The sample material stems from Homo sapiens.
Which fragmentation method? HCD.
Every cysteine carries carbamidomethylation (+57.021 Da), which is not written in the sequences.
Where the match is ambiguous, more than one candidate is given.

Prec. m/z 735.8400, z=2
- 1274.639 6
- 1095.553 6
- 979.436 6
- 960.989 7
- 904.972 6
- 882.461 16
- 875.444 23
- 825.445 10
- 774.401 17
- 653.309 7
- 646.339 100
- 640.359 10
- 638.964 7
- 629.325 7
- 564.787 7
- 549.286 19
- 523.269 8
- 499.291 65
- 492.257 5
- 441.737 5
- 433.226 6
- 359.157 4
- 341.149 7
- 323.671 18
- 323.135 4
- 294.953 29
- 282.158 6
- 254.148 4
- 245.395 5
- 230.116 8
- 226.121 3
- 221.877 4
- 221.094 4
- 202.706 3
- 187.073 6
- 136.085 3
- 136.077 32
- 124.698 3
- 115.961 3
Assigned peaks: y(4) at 492.257 | y(5) at 549.286 | y(6) at 646.339 | y(6)++ at 323.671 | y(7) at 774.401 | y(8) at 875.444 | y(10) at 1095.553 | b(9) at 979.436 | int(GY) at 221.094 | int(QP) at 226.121 | int(TQ) at 230.116 | immonium Y at 136.077
Shortlist:
1. [Carbamyl]-FGQGYTQPGPGYR (confidence 0.90)
Modifications: carbamylation on the N-terminus
Chemical formula: C66H91N19O20
Share of listed intensity explained: 49%
Protein match: Protein TFG (TFG, Q92734)
Protein positions: 388-400
Species: Homo sapiens
Observed mass: 1469.665 Da